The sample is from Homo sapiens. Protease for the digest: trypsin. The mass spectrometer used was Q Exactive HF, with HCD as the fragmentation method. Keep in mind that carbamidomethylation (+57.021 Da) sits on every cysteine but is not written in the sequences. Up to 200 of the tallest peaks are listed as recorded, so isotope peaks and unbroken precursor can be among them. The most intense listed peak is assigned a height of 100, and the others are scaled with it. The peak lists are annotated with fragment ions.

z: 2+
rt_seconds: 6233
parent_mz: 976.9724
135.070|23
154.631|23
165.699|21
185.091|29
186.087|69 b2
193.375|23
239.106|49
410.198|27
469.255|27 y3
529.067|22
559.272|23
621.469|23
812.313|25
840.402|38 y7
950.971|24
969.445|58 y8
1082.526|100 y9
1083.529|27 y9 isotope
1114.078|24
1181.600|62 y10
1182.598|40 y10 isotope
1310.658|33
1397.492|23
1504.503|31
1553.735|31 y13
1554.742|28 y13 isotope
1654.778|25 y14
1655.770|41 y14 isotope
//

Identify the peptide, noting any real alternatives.
GQLTDEQVIENAGEFFR (confidence 99%)